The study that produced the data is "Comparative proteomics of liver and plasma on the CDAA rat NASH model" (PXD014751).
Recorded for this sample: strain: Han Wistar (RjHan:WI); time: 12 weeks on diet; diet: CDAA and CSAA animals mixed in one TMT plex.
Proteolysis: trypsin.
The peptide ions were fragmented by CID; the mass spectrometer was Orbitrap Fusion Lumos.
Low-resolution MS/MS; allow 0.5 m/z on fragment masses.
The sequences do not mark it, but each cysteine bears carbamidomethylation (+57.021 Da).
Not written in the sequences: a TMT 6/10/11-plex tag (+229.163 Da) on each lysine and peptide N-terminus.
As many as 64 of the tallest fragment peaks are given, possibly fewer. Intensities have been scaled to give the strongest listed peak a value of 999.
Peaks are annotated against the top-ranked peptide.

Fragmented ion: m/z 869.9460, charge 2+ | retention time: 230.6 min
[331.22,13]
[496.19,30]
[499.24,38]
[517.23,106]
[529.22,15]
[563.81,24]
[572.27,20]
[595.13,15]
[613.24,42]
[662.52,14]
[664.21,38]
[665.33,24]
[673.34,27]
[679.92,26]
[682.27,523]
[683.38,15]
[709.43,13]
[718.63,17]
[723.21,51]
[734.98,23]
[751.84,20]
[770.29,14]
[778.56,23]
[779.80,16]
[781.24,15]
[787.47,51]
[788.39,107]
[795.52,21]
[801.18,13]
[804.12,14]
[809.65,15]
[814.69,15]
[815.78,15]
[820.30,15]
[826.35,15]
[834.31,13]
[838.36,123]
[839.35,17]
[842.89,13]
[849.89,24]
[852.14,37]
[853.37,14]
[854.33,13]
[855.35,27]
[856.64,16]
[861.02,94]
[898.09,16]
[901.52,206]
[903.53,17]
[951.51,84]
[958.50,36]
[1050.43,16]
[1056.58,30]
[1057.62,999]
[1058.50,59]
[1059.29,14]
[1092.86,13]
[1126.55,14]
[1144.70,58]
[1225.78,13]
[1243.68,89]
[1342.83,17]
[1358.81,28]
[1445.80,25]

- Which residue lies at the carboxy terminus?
  Phenylalanine, i.e. F.

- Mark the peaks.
  496.19 -> y4 | 682.27 -> y6 | 838.36 -> y8 | 951.51 -> y9 | 788.39 -> b5 | 901.52 -> b6 | 958.50 -> b7 | 1057.62 -> b8 | 1144.70 -> b9 | 1243.68 -> b10 | 1358.81 -> b11 | 1445.80 -> b12 | 664.21 -> y6-H2O | 861.02 -> parent-H2O++ | 683.38 -> y6 13C | 839.35 -> y8 13C | 1058.50 -> b8 13C

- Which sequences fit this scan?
  LGCEVLGVSVDSQF [0.99]

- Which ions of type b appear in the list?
  b5, b6, b7, b8, b9, b10, b11 and b12.

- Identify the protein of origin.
  Peroxiredoxin-2 (Prdx2, P35704), residues 68 to 81; it is shared, with other genes numbering 1.

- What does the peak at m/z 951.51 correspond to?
  The signal at m/z 951.51 corresponds to y9, namely the last 9 residues (LGVSVDSQF), charge 1+.

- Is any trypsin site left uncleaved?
  No site was missed.